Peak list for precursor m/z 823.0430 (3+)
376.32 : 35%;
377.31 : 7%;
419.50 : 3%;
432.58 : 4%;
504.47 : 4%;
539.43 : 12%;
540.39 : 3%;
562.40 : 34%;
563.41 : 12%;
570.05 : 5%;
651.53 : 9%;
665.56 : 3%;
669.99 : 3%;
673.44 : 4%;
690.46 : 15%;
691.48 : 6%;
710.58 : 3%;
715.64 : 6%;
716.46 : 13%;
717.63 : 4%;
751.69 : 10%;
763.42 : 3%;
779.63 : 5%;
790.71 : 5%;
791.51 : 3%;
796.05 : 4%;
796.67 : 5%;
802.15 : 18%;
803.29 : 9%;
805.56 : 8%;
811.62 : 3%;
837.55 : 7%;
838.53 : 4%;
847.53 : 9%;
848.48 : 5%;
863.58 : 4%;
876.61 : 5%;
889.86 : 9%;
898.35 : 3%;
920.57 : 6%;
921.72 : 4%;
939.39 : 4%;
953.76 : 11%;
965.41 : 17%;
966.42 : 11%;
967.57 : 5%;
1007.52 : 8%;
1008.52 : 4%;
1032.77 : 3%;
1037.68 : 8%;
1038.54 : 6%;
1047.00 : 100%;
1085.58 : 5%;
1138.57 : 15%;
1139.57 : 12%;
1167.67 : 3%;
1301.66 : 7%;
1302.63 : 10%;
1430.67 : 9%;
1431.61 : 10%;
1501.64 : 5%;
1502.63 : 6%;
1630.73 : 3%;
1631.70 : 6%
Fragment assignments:
m/z 376.32: y1
m/z 377.31: y1 M+1
m/z 419.50: y4++
m/z 562.40: y2
m/z 563.41: y2 M+1
m/z 570.05: b7++
m/z 651.53: b8++
m/z 665.56: y8++
m/z 673.44: y3-NH3
m/z 690.46: y3
m/z 691.48: y3 M+1
m/z 716.46: b4
m/z 717.63: b4 M+1
m/z 751.69: b10++
m/z 802.15: y10-H2O++
m/z 837.55: y4
m/z 838.53: y4 M+1
m/z 847.53: b5
m/z 848.48: b5 M+1
m/z 876.61: y11++
m/z 953.76: b13++
m/z 1007.52: b6
m/z 1008.52: b6 M+1
m/z 1138.57: b7
m/z 1139.57: b7 M+1
m/z 1301.66: b8
m/z 1430.67: b9
m/z 1431.61: b9 M+1
m/z 1501.64: b10
m/z 1630.73: b11
Match: (tmt)-EEDIMC(cam)MYEAEM(ox)QWK(tmt)
Assignment confidence: confident
Mods: a TMT 6/10/11-plex tag on the N-terminus, carbamidomethylation on C6, oxidation on M12 and a TMT 6/10/11-plex tag on K15
Calculated monoisotopic mass: 2466.0981 Da
Error: +3.7 ppm
Intensity explained: 50%
Bond coverage: 11 of 14
From protein: NADH dehydrogenase [ubiquinone] 1 beta subcomplex subunit 10 (NDUFB10, O96000)
Residues: 73-87
Order taken from the database: E1-I4

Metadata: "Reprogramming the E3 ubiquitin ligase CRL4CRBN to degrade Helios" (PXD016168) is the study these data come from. The specimen is from Homo sapiens. The study develops small-molecule molecular glues that reprogram the CRL4-CRBN E3 ligase to degrade the Treg transcription factor Helios. Global proteomics in Jurkat cells treated with DMSO (triplicate) or 1 µM of compound ALV1 or ALV2 for 4 hours assesses degradation selectivity, with all conditions multiplexed in one TMT 11-plex pool analysed as 24 fractions. Experimental condition: run type: fraction series; strain: Jurkat; material: cells; health: T-cell acute lymphoblastic leukemia cell line; time: 4 hours; tmt channels: vehicle (DMSO) x3, ALV1 1 µM, ALV2 1 µM; fraction: 15. Enzymatic digestion was performed using trypsin. Fragment spectra were generated by CID and measured on Orbitrap Fusion Lumos. Fragment tolerance: 0.5 m/z.